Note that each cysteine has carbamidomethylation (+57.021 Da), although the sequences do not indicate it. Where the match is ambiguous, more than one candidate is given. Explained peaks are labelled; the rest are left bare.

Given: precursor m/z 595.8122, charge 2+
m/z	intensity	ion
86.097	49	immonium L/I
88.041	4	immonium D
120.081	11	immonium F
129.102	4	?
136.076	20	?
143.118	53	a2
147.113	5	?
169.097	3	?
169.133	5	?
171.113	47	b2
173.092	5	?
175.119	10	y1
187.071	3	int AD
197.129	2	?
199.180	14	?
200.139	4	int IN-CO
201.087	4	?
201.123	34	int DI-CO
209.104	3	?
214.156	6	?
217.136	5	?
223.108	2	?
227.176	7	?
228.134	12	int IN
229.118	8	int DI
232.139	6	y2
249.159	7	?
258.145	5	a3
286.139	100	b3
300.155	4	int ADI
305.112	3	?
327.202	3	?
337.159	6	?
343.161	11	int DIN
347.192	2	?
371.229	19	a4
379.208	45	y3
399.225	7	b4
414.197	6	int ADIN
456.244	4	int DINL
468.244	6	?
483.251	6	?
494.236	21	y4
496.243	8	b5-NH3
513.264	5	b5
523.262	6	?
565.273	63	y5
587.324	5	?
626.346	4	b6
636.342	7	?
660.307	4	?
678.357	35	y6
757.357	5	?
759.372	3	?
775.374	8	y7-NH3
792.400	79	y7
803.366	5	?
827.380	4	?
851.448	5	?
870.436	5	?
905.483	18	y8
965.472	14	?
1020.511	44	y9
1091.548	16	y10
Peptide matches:
#1 VADINLADFGR - 0.99
Precursor mass error: +0.6 ppm
Bond coverage: 10 of 10
Taxon: Psylliodes chrysocephalus

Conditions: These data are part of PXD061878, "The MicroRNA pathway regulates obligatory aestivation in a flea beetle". Origin (species): Psylliodes chrysocephalus. Experimental condition: material: whole body, adult females (pool of 4). Digestion: trypsin. Instrument = Q Exactive; fragmentation = HCD.